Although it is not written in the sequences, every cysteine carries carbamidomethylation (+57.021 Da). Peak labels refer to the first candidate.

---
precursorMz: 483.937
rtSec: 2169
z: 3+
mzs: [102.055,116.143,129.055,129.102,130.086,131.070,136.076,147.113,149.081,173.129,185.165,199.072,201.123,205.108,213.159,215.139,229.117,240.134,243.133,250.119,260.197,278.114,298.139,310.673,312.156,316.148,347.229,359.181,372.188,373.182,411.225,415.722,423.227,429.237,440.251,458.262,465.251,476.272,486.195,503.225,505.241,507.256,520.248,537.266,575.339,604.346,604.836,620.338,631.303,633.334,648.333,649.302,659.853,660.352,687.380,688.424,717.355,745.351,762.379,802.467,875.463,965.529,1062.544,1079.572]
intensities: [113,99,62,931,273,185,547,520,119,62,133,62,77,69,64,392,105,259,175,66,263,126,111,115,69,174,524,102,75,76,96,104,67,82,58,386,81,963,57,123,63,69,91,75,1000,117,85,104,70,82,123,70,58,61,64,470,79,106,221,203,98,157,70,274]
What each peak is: y1+ +K (147.113); y2+ +L (260.197); y3+ +S (347.229); y4+ +E (476.272); y5+ +V (575.339); y6+ +L (688.424); y7+ +N (802.467); y8+ +Y (965.529); y9+ +N (1079.572); b2+ +LE (243.133); b5+ +KNY (648.333); b6+ +N (762.379); b7+ +L (875.463); y1-H2O+ (129.102); y1-NH3+ (130.086); y4-H2O+ (458.262); y9-NH3+ (1062.544); y11-H2O++ (659.853); y11-NH3++ (660.352); b5-NH3+ (631.303); b6-NH3+ (745.351); b6-NH3++ (373.182); a2+ (215.139); a5+ (620.338); int(SL-CO) (173.129); int(LV-CO) (185.165); int(SL) (201.123); int(LV) (213.159); int(VE) (229.117); int(NY-CO) (250.119); int(NY) (278.114); int(VES-H2O) (298.139); int(VES) (316.148); int(EKN) (372.188); int(LVES) (429.237); int(NYNL) (505.241); int(KNYN) (520.248); Imm-E (102.055); Imm-Y (136.076)
Possible peptides: {"LEKNYNLVESLK": "very high"}
Modified residues: none
Matched intensity: 80%
Bond coverage: 10 of 11
Protein: Heparin cofactor 2 (SERPIND1, P05546)
Protein positions: 399-410
Neutral mass: 1448.789 Da

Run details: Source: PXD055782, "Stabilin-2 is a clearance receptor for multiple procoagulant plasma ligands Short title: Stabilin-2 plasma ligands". organism=Homo sapiens. Sample conditions: material: cultured cells incubated with human plasma; treatment: human plasma and biotin (TurboID proximity labeling); extract: streptavidin pull-down of biotinylated proteins. The peptides come from proteins digested with trypsin. Instrument = Q Exactive; fragmentation = HCD.